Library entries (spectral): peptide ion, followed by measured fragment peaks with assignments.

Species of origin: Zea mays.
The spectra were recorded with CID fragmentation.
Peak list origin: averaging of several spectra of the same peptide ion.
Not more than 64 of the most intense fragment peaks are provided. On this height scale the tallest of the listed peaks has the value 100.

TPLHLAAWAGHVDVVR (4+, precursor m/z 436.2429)
'587.343': 100 [y5]
'852.456': 94 [y8]
'781.419': 86 [y7]
'488.275': 70 [y4]
'373.249': 28 [y3]
'724.399': 27 [y6]
'426.733': 27 [y8^2]
'603.352': 22 [int PLHLAA]
'348.198': 18 [int PLH]
'391.212': 17 [y7^2]
'590.807': 16 [y11^2]
'449.240': 15 [b4]
'519.765': 13 [y9^2]
'1180.612': 13 [y11]
'783.419': 13
'461.282': 12 [int PLHL]
'511.255': 12 [y9-NH3^2]
'362.702': 11 [y6^2]
'480.214': 10
'532.316': 10 [int PLHLA]
'704.400': 10 [b7]
'393.221': 10 [int HLAA]
'1109.577': 10 [y10]
'1038.535': 9 [y9]
'431.232': 9 [b4-H2O]
'304.171': 9
'562.331': 8 [b5]
'421.248': 7 [a4]
'708.351': 7
'257.155': 7 [y2-NH3]
'534.326': 7 [a5]
'917.487': 7
'594.267': 6
Certainty: 99%

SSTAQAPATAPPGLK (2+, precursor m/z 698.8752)
'851.487': 100 [y9]
'511.318': 43 [y5]
'922.525': 24 [y10]
'329.143': 20 [b4-H2O]
'546.246': 20 [b6]
'582.361': 15 [y6]
'510.221': 14
'475.207': 13 [b5]
'439.189': 11
'1050.584': 11 [y11]
'714.332': 9 [b8]
'681.356': 8
'518.245': 7 [a6]
'1011.510': 7
'364.168': 7
'790.351': 7
'348.156': 7
'683.408': 7 [y7]
'414.262': 7 [y4]
'462.267': 7
'789.355': 6
'833.481': 6 [y9-H2O]
'668.296': 6
'525.788': 6 [y11^2]
'626.308': 6
'666.279': 6
'271.139': 6 [int AQA]
'775.109': 6
'358.165': 6
'738.258': 6
'665.624': 5
'868.404': 5 [b10-H2O]
'690.858': 5
'660.298': 5
'520.167': 5
'754.434': 4 [y8]
'431.181': 4
'965.439': 4 [b11-H2O]
'354.176': 4
'338.153': 4
'301.144': 4 [int TAQ]
'350.158': 4
'493.194': 4
'524.740': 4
'364.150': 4
'649.985': 4
'258.108': 4 [b3-H2O]
'512.288': 4
'475.243': 4
'658.248': 4
'229.178': 4
'561.812': 4
'457.194': 4 [b5-H2O]
'683.303': 4
'692.265': 4
'506.257': 4
'512.213': 4
'581.281': 4
'694.346': 4
'419.183': 4
'924.536': 4
'354.143': 4
'571.124': 4
'647.293': 3
Certainty: 99%

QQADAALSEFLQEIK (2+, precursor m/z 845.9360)
'837.417': 100 [precursor-NH3^2]
'993.513': 91 [y8]
'497.190': 85 [b5-NH3]
'568.229': 81 [b6-NH3]
'426.154': 62 [b4-NH3]
'1106.595': 53 [y9]
'777.438': 33 [y6]
'681.313': 27 [b7-NH3]
'1177.635': 22 [y10]
'517.287': 21 [y4]
'906.483': 20 [y7]
'240.093': 19 [b2-NH3]
'311.130': 17 [b3-NH3]
'630.375': 15 [y5]
'1248.678': 11 [y11]
'788.387': 11
'389.231': 10 [y3]
'550.214': 9
'469.194': 9
'829.401': 9
'768.341': 9 [b8-NH3]
'1045.452': 8
'828.914': 8
'879.366': 7
'928.524': 7
Certainty: 99%

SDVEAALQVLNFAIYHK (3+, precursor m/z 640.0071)
'892.456': 100 [y7]
'1005.541': 90 [y8]
'808.934': 65 [y14^2]
'744.410': 57 [y13^2]
'1104.605': 54 [y9]
'673.374': 45 [y11^2]
'708.895': 43 [y12^2]
'631.347': 42 [y5]
'778.413': 39 [y6]
'447.228': 38 [y3]
'1232.664': 32 [y10]
'560.312': 31 [y4]
'502.206': 31 [b5]
'573.241': 30 [b6]
'608.323': 29 [y10-NH3^2]
'431.171': 26 [b4]
'858.471': 26 [y15^2]
'513.257': 26
'616.834': 25 [y10^2]
'686.328': 23 [b7]
'483.279': 21
'613.328': 20
'814.387': 19 [b8]
'913.454': 15 [b9]
'711.396': 13
'800.420': 13 [y14-NH3^2]
Certainty: 99%

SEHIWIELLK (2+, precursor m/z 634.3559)
'801.473': 100 [y6]
'354.134': 74 [b3]
'526.311': 72 [y8^2]
'914.558': 60 [y7]
'895.419': 54 [b7]
'1039.461': 50
'467.219': 35 [b4]
'908.419': 35
'779.379': 34
'1008.503': 31 [b8]
'653.294': 30 [b5]
'766.377': 27 [b6]
'615.398': 24 [y5]
'502.315': 18 [y4]
'579.266': 17
'792.430': 14
'625.303': 12 [a5]
'1051.620': 12 [y8]
'336.124': 12 [b3-H2O]
'625.339': 12 [precursor-H2O^2]
'607.823': 11
'692.351': 10
'373.273': 9 [y3]
'429.207': 9 [int WIE]
'260.189': 9 [y2]
'448.217': 9 [b7^2]
'591.334': 8 [y9^2 13C]
'439.216': 8 [a4]
'1170.504': 7
'437.217': 7 [int HIW]
'590.832': 7 [y9^2]
'877.408': 6 [b7-H2O]
'543.290': 5
'251.144': 5 [int HI]
'656.376': 5
'680.349': 5
'362.150': 4
'867.427': 4 [a7]
'782.339': 4
'905.511': 4
Certainty: 99%